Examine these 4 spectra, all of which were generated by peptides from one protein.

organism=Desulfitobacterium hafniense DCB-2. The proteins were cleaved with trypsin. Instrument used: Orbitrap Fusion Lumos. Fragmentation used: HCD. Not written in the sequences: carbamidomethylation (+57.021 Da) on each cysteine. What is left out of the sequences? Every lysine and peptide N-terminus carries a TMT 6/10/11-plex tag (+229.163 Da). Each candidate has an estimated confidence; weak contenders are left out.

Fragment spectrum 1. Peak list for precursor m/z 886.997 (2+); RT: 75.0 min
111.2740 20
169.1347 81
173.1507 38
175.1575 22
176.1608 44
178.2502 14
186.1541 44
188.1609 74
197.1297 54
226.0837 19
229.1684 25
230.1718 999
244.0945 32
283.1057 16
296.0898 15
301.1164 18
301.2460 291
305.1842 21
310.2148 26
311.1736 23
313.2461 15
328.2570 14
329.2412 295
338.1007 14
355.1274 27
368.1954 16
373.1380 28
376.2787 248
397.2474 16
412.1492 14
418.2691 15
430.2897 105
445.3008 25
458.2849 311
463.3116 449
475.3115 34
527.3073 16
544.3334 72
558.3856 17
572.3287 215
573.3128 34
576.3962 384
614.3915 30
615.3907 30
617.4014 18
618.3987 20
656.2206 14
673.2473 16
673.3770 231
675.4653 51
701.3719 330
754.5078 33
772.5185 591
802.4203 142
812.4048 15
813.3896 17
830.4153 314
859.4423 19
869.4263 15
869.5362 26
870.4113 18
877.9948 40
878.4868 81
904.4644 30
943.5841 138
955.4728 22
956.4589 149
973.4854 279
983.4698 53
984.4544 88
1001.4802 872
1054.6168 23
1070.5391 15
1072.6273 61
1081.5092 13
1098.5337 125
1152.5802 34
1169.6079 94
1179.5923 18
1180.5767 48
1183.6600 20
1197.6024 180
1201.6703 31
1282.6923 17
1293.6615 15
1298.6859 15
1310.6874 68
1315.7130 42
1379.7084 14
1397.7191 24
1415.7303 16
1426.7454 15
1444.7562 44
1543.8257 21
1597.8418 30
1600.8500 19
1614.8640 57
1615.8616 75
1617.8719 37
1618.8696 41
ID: VENEEGNPVLSK
Certainty: firm, 99%
Could also be: none in contention
Labelled peaks:
169.1347: PV-CO internal
197.1297: PV internal
226.0837: EN-H2O internal
230.1718: tag ion
244.0945: EN internal
283.1057: EGN-H2O internal
301.1164: EGN internal
301.2460: a1
310.2148: PVL internal
311.1736: NPV internal
329.2412: b1
355.1274: ENE-H2O internal
368.1954: GNPV internal
373.1380: ENE internal
376.2787: y1
397.2474: PVLS internal
430.2897: a2
445.3008: y2-H2O
458.2849: b2
463.3116: y2
544.3334: a3
558.3856: y3-H2O
572.3287: b3
576.3962: y3
673.3770: a4
675.4653: y4
701.3719: b4
754.5078: y5-H2O
772.5185: y5
802.4203: a5
812.4048: b5-H2O
813.3896: b5-NH3
830.4153: b5
869.4263: b6-H2O
869.5362: y6-NH3
870.4113: b6-NH3
877.9948: p-H2O++
878.4868: p-NH3++
943.5841: y7
973.4854: a7
983.4698: b7-H2O
984.4544: b7-NH3
1001.4802: b7
1054.6168: y8-H2O
1070.5391: a8
1072.6273: y8
1081.5092: b8-NH3
1098.5337: b8
1169.6079: a9
1179.5923: b9-H2O
1180.5767: b9-NH3
1183.6600: y9-H2O
1197.6024: b9
1201.6703: y9
1282.6923: a10
1293.6615: b10-NH3
1298.6859: y10-NH3
1310.6874: b10
1315.7130: y10
1379.7084: b11-H2O
1397.7191: b11
1426.7454: y11-H2O
1444.7562: y11

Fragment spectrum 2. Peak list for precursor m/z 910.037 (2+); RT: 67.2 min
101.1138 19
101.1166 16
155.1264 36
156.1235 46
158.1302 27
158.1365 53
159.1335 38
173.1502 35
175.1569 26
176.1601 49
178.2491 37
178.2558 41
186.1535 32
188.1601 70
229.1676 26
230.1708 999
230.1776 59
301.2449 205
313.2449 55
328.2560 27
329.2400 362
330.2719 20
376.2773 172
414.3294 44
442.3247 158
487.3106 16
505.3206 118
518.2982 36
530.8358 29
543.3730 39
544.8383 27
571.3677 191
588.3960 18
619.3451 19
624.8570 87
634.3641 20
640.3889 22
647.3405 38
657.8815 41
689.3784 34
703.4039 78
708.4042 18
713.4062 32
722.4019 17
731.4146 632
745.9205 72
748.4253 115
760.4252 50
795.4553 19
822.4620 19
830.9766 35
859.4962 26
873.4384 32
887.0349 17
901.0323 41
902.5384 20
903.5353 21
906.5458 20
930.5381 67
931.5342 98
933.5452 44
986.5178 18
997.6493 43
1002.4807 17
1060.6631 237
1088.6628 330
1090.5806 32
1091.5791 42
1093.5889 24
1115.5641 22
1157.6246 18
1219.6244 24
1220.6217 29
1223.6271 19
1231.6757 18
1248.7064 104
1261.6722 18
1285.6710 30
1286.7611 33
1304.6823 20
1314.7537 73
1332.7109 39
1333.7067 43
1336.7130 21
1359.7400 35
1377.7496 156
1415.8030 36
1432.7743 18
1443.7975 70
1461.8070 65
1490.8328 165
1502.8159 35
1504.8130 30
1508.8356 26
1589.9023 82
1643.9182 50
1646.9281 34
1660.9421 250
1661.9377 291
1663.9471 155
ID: VIECKPEEK
Certainty: firm, 99%
Could also be: none in contention
Labelled peaks:
230.1708: tag ion
301.2449: a1
329.2400: b1
376.2773: y1
414.3294: a2
442.3247: b2
487.3106: y2-H2O
505.3206: y2
518.2982: CK internal
543.3730: a3
544.8383: b5++
571.3677: b3
624.8570: y6++
634.3641: y3
647.3405: ECK internal
657.8815: b7++
689.3784: y7++
713.4062: y4-H2O
722.4019: b8++
731.4146: y4
745.9205: y8++
760.4252: IECK internal
901.0323: p-H2O++
1060.6631: a5
1088.6628: b5
1231.6757: y6-NH3
1248.7064: y6
1286.7611: a7
1314.7537: b7
1359.7400: y7-H2O
1377.7496: y7
1415.8030: a8
1443.7975: b8
1490.8328: y8

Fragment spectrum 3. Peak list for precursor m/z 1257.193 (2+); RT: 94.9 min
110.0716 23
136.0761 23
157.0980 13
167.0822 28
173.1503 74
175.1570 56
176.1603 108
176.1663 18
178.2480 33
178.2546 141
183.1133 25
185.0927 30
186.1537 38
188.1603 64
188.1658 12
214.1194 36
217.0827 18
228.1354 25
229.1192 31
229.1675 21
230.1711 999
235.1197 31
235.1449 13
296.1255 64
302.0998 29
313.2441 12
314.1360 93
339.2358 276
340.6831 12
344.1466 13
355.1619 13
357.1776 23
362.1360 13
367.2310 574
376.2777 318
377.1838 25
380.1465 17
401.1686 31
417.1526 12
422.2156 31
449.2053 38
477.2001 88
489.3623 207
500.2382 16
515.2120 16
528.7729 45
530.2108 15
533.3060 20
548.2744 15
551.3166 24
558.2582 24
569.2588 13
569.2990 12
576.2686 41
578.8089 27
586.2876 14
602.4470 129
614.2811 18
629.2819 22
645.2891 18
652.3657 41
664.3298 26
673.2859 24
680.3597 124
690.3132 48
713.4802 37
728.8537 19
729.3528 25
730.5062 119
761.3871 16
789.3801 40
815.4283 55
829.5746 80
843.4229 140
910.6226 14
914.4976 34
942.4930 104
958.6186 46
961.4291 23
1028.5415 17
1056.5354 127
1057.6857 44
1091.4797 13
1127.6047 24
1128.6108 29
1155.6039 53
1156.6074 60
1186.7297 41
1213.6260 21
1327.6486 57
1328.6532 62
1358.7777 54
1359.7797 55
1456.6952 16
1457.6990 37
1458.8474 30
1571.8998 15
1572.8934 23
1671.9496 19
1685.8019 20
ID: HPSEYVNVGDEVEVQILK
Certainty: firm, 99%
Could also be: none in contention
Labelled peaks:
110.0716: H immonium
136.0761: Y immonium
157.0980: VG internal
167.0822: PS-H2O internal
185.0927: PS internal
214.1194: VN internal
217.0827: SE internal
228.1354: VQ internal
229.1192: EV internal
230.1711: tag ion
296.1255: PSE-H2O internal
302.0998: GDE internal
314.1360: PSE internal
339.2358: a1
344.1466: DEV internal
357.1776: EVQ internal
362.1360: SEY-H2O internal
367.2310: b1
376.2777: y1
377.1838: YVN internal
380.1465: SEY internal
401.1686: VGDE internal
477.2001: PSEY internal
489.3623: y2
533.3060: b3-H2O
551.3166: b3
576.2686: PSEYV internal
602.4470: y3
652.3657: a4
664.3298: b10++
680.3597: b4
690.3132: PSEYVN internal
713.4802: y4-NH3
728.8537: b11++
729.3528: b11++ isotope
730.5062: y4
815.4283: a5
829.5746: y5
843.4229: b5
914.4976: a6
942.4930: b6
958.6186: y6
1028.5415: a7
1056.5354: b7
1057.6857: y7
1127.6047: a8
1128.6108: a8 isotope
1155.6039: b8
1156.6074: b8 isotope
1186.7297: y8
1327.6486: b10
1328.6532: b10 isotope
1358.7777: y10
1359.7797: y10 isotope
1456.6952: b11
1571.8998: y12
1572.8934: y12 isotope

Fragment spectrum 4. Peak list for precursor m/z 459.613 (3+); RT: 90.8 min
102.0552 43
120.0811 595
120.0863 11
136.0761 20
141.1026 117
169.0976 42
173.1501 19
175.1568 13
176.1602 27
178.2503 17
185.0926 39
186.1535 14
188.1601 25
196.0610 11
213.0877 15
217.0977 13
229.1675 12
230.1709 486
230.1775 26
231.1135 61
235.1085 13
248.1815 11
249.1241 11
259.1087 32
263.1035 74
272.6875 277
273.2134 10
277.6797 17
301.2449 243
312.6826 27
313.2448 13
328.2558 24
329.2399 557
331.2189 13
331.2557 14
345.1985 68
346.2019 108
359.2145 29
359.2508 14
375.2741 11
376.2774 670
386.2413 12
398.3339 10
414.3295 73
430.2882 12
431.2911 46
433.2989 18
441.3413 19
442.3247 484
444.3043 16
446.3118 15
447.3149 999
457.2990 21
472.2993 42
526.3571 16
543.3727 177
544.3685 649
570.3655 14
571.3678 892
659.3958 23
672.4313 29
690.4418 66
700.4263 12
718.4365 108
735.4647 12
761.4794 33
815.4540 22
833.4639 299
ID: VIEFDPAK
Certainty: firm, 99%
Could also be: none in contention
Labelled peaks:
102.0552: E immonium
120.0811: F immonium
141.1026: PA-CO internal
169.0976: PA internal
185.0926: DP-CO internal
213.0877: DP internal
230.1709: tag ion
235.1085: FD-CO internal
263.1035: FD internal
272.6875: y3++
301.2449: a1
329.2399: b1
359.2508: y1-NH3
376.2774: y1
414.3295: a2
430.2882: y2-NH3
442.3247: b2
447.3149: y2
526.3571: y3-H2O
543.3727: a3
544.3685: y3
571.3678: b3
659.3958: y4
690.4418: a4
700.4263: b4-H2O
718.4365: b4
815.4540: b5-H2O
833.4639: b5

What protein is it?
4-hydroxy-3-methylbut-2-enyl diphosphate reductase (ispH, B8G2Q3).

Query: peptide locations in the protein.
VENEEGNPVLSK (355-366), VIEFDPAK (435-442), HPSEYVNVGDEVEVQILK (509-526), VIECKPEEK (610-618).

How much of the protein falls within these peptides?
The coverage comes to 47 of 661 residues, or 7%.